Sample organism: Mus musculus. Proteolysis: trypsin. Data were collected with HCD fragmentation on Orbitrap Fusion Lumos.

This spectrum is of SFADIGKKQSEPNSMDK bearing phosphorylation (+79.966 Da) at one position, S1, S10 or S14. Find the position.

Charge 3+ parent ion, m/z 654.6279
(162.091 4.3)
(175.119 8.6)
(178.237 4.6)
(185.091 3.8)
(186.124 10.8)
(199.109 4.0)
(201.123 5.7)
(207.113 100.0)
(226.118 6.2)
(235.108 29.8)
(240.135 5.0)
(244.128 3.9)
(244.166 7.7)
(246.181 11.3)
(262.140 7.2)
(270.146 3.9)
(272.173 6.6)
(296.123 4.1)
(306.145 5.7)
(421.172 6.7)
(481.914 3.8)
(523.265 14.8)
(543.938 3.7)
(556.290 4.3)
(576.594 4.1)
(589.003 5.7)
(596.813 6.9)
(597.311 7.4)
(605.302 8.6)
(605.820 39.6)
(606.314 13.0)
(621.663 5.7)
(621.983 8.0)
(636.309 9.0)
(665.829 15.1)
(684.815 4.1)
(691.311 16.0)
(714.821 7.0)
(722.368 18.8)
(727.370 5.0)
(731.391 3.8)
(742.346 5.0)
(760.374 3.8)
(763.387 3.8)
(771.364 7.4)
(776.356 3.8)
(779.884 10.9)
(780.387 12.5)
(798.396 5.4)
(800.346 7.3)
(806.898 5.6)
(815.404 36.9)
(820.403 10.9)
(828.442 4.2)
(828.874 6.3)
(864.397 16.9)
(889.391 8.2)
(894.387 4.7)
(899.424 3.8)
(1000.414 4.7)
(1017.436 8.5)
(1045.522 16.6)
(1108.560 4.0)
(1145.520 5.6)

With the modification at S10, the peptide reads SFADIGKKQS(+79.97)EPNSMDK. It is S10, and not S14, that fits b12²⁺ at 684.815 and y6 at 691.311. Take b2 at 235.108, y13²⁺ at 771.364 and y15²⁺ at 864.397: this evidence fits S10 and not S1.

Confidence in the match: secure
Labelled peaks: y2 = 262.14 | y6 = 691.31 | y12²⁺ = 714.82 | y13²⁺ = 771.36 | y14²⁺ = 828.87 | y15²⁺ = 864.40 | y15³⁺ = 576.59 | b2 = 235.11 | b3 = 306.15 | b4 = 421.17 | b12²⁺ = 684.82 | y2-H2O = 244.13 | y9-H3PO4 = 1017.44 | y10-H3PO4 = 1145.52 | y12-H3PO4²⁺ = 665.83 | y13-H3PO4²⁺ = 722.37 | y14-H3PO4²⁺ = 779.88 | y15-H3PO4²⁺ = 815.40 | b14-H2O²⁺ = 776.36 | a2 = 207.11 | internal-GK = 186.12 | y14-H3PO4²⁺ M+1 = 780.39